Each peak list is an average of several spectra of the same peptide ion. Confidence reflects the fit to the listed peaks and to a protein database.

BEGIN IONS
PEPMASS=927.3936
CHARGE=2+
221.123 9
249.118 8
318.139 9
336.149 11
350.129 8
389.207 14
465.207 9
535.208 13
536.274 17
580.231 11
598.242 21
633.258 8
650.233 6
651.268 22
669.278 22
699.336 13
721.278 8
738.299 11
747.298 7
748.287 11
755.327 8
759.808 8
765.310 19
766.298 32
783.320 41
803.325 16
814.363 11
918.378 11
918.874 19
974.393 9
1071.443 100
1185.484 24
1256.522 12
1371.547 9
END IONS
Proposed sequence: TFSFDANPC(cam)DYFQGGK
Estimated probability: 99%
Modifications: carbamidomethylation on C9; Molecular formula: C83H112N20O27S; Matched intensity: 88%
Peak labels: 1071.44: y9; 783.32: b7; 766.30: b7-NH3; 1185.48: y10; 669.28: b6; 651.27: b6-H2O; 598.24: b5; 918.87: prec-NH3++; 765.31: b7-H2O; 536.27: y5; 803.33: y14++; 389.21: y4; 699.34: y6; 1256.52: y11; 336.15: b3; 580.23: b5-H2O; 814.36: y7; 918.38: prec-H2O++; 221.12: a2; 465.21: b4-H2O; 974.39: y8; 318.14: b3-H2O; 1371.55: y12; 759.81: y13++; 350.13: internal-SFD; 755.33: a7; 249.12: b2

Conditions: The sample comes from Zea mays. Peptides were fragmented with CID.